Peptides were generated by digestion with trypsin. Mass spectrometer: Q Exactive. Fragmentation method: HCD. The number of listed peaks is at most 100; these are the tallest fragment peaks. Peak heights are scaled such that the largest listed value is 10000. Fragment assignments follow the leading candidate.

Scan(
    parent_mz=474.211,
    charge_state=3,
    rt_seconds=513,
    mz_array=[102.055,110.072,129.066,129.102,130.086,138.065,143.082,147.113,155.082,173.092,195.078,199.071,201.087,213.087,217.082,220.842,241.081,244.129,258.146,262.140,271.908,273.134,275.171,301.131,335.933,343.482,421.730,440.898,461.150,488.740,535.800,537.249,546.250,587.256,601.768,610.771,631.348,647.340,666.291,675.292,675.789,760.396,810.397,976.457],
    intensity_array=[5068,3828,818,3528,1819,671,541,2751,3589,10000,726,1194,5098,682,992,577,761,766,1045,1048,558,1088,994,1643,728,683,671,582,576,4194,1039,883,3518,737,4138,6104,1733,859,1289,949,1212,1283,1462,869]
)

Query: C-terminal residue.
K = lysine.

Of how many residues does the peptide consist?
It has 12 residues.

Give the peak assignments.
| m/z | ion |
|---|---|
| 173.09 | a2 |
| 610.77 | y10(2+) |
| 201.09 | b2 |
| 102.06 | imm(E) |
| 488.74 | y8(2+) |
| 601.77 | y10-H2O(2+) |
| 129.10 | y1-H2O |
| 546.25 | y9(2+) |
| 147.11 | y1 |
| 130.09 | y1-NH3 |
| 631.35 | y5 |
| 666.29 | y11-H2O(2+) |
| 760.40 | y6 |
| 675.79 | y11(2+) M+1 |
| 199.07 | internal SE-H2O |
| 258.15 | y2-NH3 |
| 275.17 | y2 |
| 217.08 | internal SE |
| 675.29 | y11(2+) |
| 537.25 | y9-H2O(2+) |
| 976.46 | y8 |
| 461.15 | internal EEDS |

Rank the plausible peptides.
AEEDSEEAREQK
Confidence in the match: 0.99

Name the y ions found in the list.
y1, y2, y5, y6, y8, y9, y10 and y11.

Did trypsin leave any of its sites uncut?
No cut occurred after R9, so the count is 1.

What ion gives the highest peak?
mz=173.092; ion=a2; description=the first 2 residues (AE), charge 1+, minus CO

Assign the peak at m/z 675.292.
The ion observed at m/z 675.292 is y11(2+). It represents the last 11 residues (EEDSEEAREQK), charge 2+.